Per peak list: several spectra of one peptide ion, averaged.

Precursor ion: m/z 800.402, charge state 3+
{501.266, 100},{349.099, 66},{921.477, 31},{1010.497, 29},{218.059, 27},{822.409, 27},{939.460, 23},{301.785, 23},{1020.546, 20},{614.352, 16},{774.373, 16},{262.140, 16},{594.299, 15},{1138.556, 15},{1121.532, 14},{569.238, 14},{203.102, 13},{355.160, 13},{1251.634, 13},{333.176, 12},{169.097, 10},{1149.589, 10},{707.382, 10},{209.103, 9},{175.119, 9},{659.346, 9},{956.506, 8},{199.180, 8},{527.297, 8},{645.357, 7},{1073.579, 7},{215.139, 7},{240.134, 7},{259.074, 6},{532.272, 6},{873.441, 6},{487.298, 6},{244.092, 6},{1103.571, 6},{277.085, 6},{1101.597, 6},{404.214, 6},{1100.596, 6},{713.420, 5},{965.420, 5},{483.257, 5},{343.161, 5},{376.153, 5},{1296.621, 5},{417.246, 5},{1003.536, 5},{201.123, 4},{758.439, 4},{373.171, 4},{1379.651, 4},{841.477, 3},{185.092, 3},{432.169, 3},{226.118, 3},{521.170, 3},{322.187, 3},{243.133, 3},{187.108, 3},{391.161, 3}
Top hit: HALGSQIDVVEM(ox)FDQVIPAADK
Probability: 99%
PTMs: oxidation on M12
Share of listed intensity explained: 49%
Bond coverage: 17 of 21
Fragment assignments:
  262.140 y2
  333.176 y3
  404.214 y4
  501.266 y5
  614.352 y6
  713.420 y7
  841.477 y8
  956.506 y9
  1103.571 y10
  1379.651 y12
  209.103 b2
  322.187 b3
  594.299 b6
  707.382 b7
  822.409 b8
  921.477 b9
  1020.546 b10
  1149.589 b11
  1296.621 b12
  483.257 y5-H2O
  169.097 internal PA
  240.134 internal PAA
  244.092 internal DQ
  259.074 internal EM(ox)-H2O
  277.085 internal EM(ox)
  343.161 internal DQV
  355.160 internal PAAD
  376.153 internal VEM(ox)
  391.161 internal FDQ

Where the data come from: The origin of the sample is Escherichia coli. Fragmentation mode: HCD.